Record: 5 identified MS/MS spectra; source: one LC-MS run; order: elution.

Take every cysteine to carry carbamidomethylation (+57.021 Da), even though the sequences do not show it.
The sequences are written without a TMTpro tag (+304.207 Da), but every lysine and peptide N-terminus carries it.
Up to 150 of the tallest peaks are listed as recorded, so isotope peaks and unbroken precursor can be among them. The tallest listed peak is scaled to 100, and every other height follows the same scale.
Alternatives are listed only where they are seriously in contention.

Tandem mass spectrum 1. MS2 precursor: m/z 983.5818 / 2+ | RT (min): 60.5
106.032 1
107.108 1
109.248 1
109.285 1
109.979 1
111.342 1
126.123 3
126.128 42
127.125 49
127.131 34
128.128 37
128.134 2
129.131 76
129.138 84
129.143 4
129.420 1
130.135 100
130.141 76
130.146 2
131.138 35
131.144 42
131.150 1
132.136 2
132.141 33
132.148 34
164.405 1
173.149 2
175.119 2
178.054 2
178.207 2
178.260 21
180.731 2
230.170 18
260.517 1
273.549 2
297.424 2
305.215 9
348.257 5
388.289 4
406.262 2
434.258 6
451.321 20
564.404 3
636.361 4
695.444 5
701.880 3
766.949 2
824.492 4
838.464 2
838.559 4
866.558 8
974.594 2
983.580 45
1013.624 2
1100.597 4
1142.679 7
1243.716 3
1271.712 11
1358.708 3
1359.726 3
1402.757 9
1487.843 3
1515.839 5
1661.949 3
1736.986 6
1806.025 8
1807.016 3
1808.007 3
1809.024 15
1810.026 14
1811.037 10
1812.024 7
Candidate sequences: {"EKFEEMIK": "secure, 99%"}
Peak labels:
- 451.321: y1
- 564.404: y2
- 695.444: y3
- 824.492: y4
- 1100.597: y6
- 766.949: y7(2+)
- 434.258: b1
- 866.558: b2
- 1013.624: b3
- 1142.679: b4
- 1271.712: b5
- 636.361: b5(2+)
- 1402.757: b6
- 701.880: b6(2+)
- 1515.839: b7
- 406.262: a1
- 838.559: a2
- 1243.716: a5
- 1487.843: a7
- 983.580: prec(2+)
- 838.464: internal KFEE
- 305.215: whole tag
- 126.123: reporter ion
- 126.128: reporter ion
- 127.125: reporter ion
- 127.131: reporter ion
- 128.128: reporter ion
- 128.134: reporter ion
- 129.131: reporter ion
- 129.138: reporter ion
- 129.143: reporter ion
- 130.135: reporter ion
- 130.141: reporter ion
- 130.146: reporter ion
- 131.138: reporter ion
- 131.144: reporter ion
- 131.150: reporter ion
- 132.136: reporter ion
- 132.141: reporter ion
- 132.148: reporter ion

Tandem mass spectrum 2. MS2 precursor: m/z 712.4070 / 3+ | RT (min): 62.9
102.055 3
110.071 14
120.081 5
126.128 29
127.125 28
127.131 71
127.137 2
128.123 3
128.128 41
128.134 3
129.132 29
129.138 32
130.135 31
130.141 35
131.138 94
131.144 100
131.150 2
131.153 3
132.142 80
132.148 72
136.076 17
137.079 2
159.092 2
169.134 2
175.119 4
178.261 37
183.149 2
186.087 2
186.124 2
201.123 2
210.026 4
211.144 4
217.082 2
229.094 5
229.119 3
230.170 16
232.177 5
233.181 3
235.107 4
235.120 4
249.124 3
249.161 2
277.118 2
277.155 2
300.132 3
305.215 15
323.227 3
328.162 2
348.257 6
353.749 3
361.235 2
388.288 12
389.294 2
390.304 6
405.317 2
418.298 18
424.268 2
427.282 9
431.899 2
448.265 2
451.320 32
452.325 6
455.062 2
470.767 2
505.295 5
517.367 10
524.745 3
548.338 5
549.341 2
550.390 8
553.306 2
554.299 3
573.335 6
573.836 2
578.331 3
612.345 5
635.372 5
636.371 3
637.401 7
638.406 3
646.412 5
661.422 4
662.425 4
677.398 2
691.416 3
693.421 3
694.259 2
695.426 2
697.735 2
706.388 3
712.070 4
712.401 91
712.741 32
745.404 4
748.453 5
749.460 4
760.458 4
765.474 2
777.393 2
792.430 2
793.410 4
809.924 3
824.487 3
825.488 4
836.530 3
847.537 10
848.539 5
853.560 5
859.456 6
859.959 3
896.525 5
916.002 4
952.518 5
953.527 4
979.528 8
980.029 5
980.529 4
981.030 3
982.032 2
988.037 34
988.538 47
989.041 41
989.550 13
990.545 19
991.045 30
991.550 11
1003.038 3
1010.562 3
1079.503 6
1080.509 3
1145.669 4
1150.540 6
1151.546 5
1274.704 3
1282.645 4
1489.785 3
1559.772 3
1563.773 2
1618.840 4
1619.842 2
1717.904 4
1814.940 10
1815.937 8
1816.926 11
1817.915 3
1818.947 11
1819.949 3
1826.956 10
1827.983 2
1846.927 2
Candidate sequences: {"LVENTEYEFRVK": "secure, 99%"}
Peak labels:
- 451.320: y1
- 550.390: y2
- 353.749: y3(2+)
- 853.560: y4
- 427.282: y4(2+)
- 1145.669: y6
- 573.335: y6(2+)
- 1274.704: y7
- 1489.785: y9
- 745.404: y9(2+)
- 1618.840: y10
- 809.924: y10(2+)
- 1717.904: y11
- 859.456: y11(2+)
- 418.298: b1
- 517.367: b2
- 646.412: b3
- 760.458: b4
- 990.545: b6
- 1282.645: b8
- 793.410: b10(2+)
- 836.530: y4-NH3
- 390.304: a1
- 712.401: prec(3+)
- 102.055: imm(E)
- 120.081: imm(F)
- 136.076: imm(Y)
- 305.215: whole tag
- 126.128: reporter ion
- 127.125: reporter ion
- 127.131: reporter ion
- 127.137: reporter ion
- 128.123: reporter ion
- 128.128: reporter ion
- 128.134: reporter ion
- 129.132: reporter ion
- 129.138: reporter ion
- 130.135: reporter ion
- 130.141: reporter ion
- 131.138: reporter ion
- 131.144: reporter ion
- 131.150: reporter ion
- 132.142: reporter ion
- 132.148: reporter ion
- 137.079: imm(Y) iso1
- 452.325: y1 iso1
- 573.836: y6(2+) iso1
- 712.741: prec(3+) iso1
- 859.959: y11(2+) iso1
- 991.550: b6 iso1
- 1619.842: y10 iso1

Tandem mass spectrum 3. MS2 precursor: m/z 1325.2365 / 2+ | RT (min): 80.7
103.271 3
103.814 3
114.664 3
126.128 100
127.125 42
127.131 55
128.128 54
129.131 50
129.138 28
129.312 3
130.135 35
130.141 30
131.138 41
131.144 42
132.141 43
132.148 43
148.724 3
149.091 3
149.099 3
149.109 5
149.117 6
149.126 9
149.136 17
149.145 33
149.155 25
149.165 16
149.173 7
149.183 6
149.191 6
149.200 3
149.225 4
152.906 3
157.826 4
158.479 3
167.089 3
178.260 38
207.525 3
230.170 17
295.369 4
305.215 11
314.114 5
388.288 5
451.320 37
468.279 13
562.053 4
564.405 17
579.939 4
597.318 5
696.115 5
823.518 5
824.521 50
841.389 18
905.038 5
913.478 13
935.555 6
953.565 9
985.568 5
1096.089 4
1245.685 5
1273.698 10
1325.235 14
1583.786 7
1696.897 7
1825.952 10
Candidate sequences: {"YEEDKFYLEPYLK": "secure, 99%"}
Peak labels:
- 451.320: y1
- 564.405: y2
- 824.521: y4
- 953.565: y5
- 905.038: y9(2+)
- 468.279: b1
- 597.318: b2
- 841.389: b4
- 1273.698: b5
- 1696.897: b8
- 1825.952: b9
- 913.478: b9(2+)
- 935.555: y5-H2O
- 1325.235: prec(2+)
- 305.215: whole tag
- 126.128: reporter ion
- 127.125: reporter ion
- 127.131: reporter ion
- 128.128: reporter ion
- 129.131: reporter ion
- 129.138: reporter ion
- 130.135: reporter ion
- 130.141: reporter ion
- 131.138: reporter ion
- 131.144: reporter ion
- 132.141: reporter ion
- 132.148: reporter ion

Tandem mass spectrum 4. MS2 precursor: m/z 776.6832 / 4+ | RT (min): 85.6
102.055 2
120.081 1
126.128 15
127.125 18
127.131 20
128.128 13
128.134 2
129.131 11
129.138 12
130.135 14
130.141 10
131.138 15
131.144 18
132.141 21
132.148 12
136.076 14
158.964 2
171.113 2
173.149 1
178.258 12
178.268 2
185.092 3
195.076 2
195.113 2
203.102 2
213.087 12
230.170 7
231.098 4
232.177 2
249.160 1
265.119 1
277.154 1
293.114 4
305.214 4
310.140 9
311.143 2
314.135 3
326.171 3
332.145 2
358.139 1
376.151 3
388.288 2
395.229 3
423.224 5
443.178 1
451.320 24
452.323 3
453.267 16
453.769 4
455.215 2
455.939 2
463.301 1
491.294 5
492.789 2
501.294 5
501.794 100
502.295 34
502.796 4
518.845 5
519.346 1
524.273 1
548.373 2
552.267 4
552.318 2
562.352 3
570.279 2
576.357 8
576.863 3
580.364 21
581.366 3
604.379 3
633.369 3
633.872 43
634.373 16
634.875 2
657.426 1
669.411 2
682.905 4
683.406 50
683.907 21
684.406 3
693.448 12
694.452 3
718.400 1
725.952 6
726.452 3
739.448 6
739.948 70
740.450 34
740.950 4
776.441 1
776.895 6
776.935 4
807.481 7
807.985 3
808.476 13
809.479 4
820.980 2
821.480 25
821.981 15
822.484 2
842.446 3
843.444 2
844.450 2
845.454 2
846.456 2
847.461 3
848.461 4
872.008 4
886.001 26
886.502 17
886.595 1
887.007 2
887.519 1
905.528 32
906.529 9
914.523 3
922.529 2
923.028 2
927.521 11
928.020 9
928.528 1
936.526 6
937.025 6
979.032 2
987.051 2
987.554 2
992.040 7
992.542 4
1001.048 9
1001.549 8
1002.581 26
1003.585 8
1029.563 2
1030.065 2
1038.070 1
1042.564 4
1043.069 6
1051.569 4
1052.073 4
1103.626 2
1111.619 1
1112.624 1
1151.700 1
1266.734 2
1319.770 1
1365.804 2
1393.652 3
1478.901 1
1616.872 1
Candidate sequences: {"WLKDDVLYETETPPDLEK": "secure, 99%"}
Peak labels:
- 451.320: y1
- 580.364: y2
- 693.448: y3
- 808.476: y4
- 905.528: y5
- 453.267: y5(2+)
- 1002.581: y6
- 501.794: y6(2+)
- 1103.626: y7
- 552.318: y7(2+)
- 491.294: b1
- 604.379: b2
- 518.845: b3(2+)
- 1151.700: b4
- 576.357: b4(2+)
- 1266.734: b5
- 633.872: b5(2+)
- 1365.804: b6
- 683.406: b6(2+)
- 1478.901: b7
- 739.948: b7(2+)
- 821.480: b8(2+)
- 886.001: b9(2+)
- 936.526: b10(2+)
- 1001.048: b11(2+)
- 1051.569: b12(2+)
- 562.352: y2-H2O
- 492.789: y6-H2O(2+)
- 927.521: b10-H2O(2+)
- 992.040: b11-H2O(2+)
- 1042.564: b12-H2O(2+)
- 463.301: a1
- 185.092: internal PD-CO
- 195.113: internal PP
- 203.102: internal ET-CO
- 213.087: internal PD
- 231.098: internal ET
- 249.160: internal LY-CO
- 265.119: internal YE-CO
- 277.154: internal LY
- 293.114: internal YE
- 310.140: internal PPD
- 314.135: internal TET-H2O
- 326.171: internal PDL
- 332.145: internal TET
- 423.224: internal PPDL
- 455.215: internal PDLE
- 552.267: internal PPDLE
- 102.055: imm(E)
- 136.076: imm(Y)
- 305.214: whole tag
- 126.128: reporter ion
- 127.125: reporter ion
- 127.131: reporter ion
- 128.128: reporter ion
- 128.134: reporter ion
- 129.131: reporter ion
- 129.138: reporter ion
- 130.135: reporter ion
- 130.141: reporter ion
- 131.138: reporter ion
- 131.144: reporter ion
- 132.141: reporter ion
- 132.148: reporter ion
- 311.143: internal PPD iso1
- 452.323: y1 iso1
- 453.769: y5(2+) iso1
- 502.295: y6(2+) iso1
- 502.796: y6(2+) iso2
- 519.346: b3(2+) iso1
- 576.863: b4(2+) iso1
- 581.366: y2 iso1
- 634.373: b5(2+) iso1
- 634.875: b5(2+) iso2
- 683.907: b6(2+) iso1
- 684.406: b6(2+) iso2
- 694.452: y3 iso1
- 740.450: b7(2+) iso1
- 740.950: b7(2+) iso2
- 809.479: y4 iso1
- 821.981: b8(2+) iso1
- 822.484: b8(2+) iso2
- 886.502: b9(2+) iso1
- 887.007: b9(2+) iso2
- 906.529: y5 iso1
- 928.020: b10-H2O(2+) iso1
- 928.528: b10-H2O(2+) iso2
- 937.025: b10(2+) iso1
- 992.542: b11-H2O(2+) iso1
- 1001.549: b11(2+) iso1
- 1003.585: y6 iso1
- 1043.069: b12-H2O(2+) iso1
- 1052.073: b12(2+) iso1

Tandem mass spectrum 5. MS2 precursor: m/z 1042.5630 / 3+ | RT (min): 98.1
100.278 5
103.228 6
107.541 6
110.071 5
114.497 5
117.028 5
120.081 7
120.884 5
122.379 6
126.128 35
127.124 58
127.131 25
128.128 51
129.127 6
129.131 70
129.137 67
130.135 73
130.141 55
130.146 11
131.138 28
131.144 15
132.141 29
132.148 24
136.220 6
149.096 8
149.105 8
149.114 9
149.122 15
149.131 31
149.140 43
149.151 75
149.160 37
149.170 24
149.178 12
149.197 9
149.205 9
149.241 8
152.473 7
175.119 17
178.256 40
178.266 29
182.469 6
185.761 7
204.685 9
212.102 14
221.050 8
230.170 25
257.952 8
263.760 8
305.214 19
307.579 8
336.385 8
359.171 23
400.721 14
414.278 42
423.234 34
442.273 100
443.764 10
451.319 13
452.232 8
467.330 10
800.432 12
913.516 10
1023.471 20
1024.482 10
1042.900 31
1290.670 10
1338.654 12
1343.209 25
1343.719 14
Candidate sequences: {"HPNFLVVEKDTTINEIEDTFR": "probable, 90%"}
Peak labels:
- 175.119: y1
- 423.234: y3
- 1023.471: y8
- 1338.654: y11
- 442.273: b1
- 800.432: b4
- 400.721: b4(2+)
- 913.516: b5
- 1343.209: b18-H2O(2+)
- 414.278: a1
- 359.171: internal PNF
- 110.071: imm(H)
- 120.081: imm(F)
- 305.214: whole tag
- 126.128: reporter ion
- 127.124: reporter ion
- 127.131: reporter ion
- 128.128: reporter ion
- 129.127: reporter ion
- 129.131: reporter ion
- 129.137: reporter ion
- 130.135: reporter ion
- 130.141: reporter ion
- 130.146: reporter ion
- 131.138: reporter ion
- 131.144: reporter ion
- 132.141: reporter ion
- 132.148: reporter ion
- 1024.482: y8 iso1
- 1343.719: b18-H2O(2+) iso1

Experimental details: Organism: Mus musculus. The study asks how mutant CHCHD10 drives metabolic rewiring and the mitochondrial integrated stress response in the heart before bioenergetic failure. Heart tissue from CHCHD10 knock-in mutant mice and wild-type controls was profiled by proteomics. The proteins underwent trypsin digestion. Instrument used: Orbitrap Fusion Lumos. Fragmentation used: HCD.